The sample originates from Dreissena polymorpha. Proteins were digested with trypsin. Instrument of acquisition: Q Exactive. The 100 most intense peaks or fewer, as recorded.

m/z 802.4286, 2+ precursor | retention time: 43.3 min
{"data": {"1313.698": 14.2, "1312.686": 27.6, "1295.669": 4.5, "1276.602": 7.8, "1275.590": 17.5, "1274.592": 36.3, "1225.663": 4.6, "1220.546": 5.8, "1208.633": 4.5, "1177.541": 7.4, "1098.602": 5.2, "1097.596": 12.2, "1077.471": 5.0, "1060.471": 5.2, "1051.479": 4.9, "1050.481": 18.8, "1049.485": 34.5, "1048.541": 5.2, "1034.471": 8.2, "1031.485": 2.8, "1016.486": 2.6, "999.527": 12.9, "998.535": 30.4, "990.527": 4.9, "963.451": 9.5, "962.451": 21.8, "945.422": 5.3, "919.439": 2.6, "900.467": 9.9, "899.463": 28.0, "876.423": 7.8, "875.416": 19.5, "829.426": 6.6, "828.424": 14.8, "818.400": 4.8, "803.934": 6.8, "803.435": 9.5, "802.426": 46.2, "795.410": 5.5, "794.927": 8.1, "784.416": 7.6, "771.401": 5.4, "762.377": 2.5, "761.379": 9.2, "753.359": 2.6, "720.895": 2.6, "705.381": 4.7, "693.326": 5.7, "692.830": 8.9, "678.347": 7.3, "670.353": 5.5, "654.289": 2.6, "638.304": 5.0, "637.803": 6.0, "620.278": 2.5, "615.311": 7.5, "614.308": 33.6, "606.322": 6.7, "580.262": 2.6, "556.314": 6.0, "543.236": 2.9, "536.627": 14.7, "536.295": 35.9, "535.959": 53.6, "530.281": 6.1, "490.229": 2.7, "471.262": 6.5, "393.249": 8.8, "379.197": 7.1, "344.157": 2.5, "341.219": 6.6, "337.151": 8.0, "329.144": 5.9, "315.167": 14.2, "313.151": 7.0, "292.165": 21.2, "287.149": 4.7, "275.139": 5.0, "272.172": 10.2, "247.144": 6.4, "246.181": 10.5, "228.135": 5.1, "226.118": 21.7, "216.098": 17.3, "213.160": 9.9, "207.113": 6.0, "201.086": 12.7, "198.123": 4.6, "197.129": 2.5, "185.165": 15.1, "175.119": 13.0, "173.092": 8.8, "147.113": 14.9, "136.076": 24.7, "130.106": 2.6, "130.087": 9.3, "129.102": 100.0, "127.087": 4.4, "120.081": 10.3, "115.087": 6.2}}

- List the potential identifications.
  YKSQVVAGTNYFVK [0.99]

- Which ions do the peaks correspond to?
  120.081 -> Imm-F, 129.102 -> y1-18, 130.087 -> y1-17, 130.106 -> y1-18 isotope, 136.076 -> Imm-Y, 147.113 -> y1, 228.135 -> int. VAG, 246.181 -> y2, 275.139 -> b2-17, 292.165 -> b2, 315.167 -> int. SQV, 344.157 -> int. AGTN, 379.197 -> b3, 393.249 -> y3, 490.229 -> b4-17, 556.314 -> y4, 606.322 -> b5, 670.353 -> y5, 720.895 -> y13^2+, 771.401 -> y6, 802.426 -> parent^2+, 828.424 -> y7, 829.426 -> y7 isotope, 899.463 -> y8, 900.467 -> y8 isotope, 998.535 -> y9, 1048.541 -> b10, 1097.596 -> y10, 1098.602 -> y10 isotope, 1208.633 -> y11-17, 1225.663 -> y11, 1295.669 -> y12-17, 1312.686 -> y12, 1313.698 -> y12 isotope
Probable second peptide in the scan: AEQPQSSGGFPGGMPR, 2+, precursor 801.87. Ions: 175.119 -> y1, 201.086 -> b2, 272.172 -> y2, 329.144 -> b3, 614.308 -> y6, 761.379 -> y7, 818.400 -> y8, 875.416 -> y9, 962.451 -> y10, 1049.485 -> y11, 1177.541 -> y12, 1274.592 -> y13